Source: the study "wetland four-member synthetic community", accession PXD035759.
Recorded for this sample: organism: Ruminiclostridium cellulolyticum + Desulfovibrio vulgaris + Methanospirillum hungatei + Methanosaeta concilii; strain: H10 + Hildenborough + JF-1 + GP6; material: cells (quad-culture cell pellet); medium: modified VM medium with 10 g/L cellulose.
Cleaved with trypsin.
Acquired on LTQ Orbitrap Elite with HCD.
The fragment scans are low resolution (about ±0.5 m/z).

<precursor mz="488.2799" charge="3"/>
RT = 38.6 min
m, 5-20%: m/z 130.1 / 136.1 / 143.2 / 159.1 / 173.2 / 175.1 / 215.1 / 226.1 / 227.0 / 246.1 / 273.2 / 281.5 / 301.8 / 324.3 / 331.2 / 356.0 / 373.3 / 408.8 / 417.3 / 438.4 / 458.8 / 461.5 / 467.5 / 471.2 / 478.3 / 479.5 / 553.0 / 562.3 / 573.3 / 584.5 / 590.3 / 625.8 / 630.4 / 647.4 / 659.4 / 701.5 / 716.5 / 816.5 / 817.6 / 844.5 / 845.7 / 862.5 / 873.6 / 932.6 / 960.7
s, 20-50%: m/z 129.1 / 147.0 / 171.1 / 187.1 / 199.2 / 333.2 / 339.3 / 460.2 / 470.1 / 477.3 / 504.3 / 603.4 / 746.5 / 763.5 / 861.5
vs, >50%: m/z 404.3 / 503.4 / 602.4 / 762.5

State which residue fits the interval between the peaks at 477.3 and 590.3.
The distance between the peaks is 113.0, which fits the residue mass of leucine or isoleucine (L/I), 113.1.

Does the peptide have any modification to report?
No, nothing to report.

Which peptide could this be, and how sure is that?
KYANIGDVVVASVK [99%]

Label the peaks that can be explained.
503.4 [y5]; 602.4 [y6]; 762.5 [b7]; 404.3 [y4]; 477.3 [b4]; 460.2 [b4-NH3]; 504.3 [y5 isotope]; 763.5 [b7 isotope]; 861.5 [b8]; 129.1 [y1-H2O]; 333.2 [y3]; 147.0 [y1 or b2^2+]; 603.4 [y6 isotope]; 862.5 [b8 isotope]; 816.5 [y8]; 590.3 [b5]; 301.8 [y6^2+]; 324.3 [b6^2+]; 701.5 [y7]; 873.6 [y9]; 647.4 [b6]; 246.1 [y2]; 136.1 [Imm-Y]; 478.3 [b4 isotope]; 408.8 [y8^2+]; 817.6 [y8 isotope]; 573.3 [b5-NH3]; 562.3 [a5]; 630.4 [b6-NH3]

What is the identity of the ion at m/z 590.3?
Ion: b5. m/z: 590.3. Corresponds to the first 5 residues (KYANI), charge 1+.

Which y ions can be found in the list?
y2, y3, y4, y5, y6, y7, y8 and y9.

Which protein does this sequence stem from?
Large ribosomal subunit protein uL14 (rplN, B8I7Y9, Ruminiclostridium cellulolyticum), residues 31 to 44.

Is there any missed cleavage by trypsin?
Number missed: 1, directly after K1.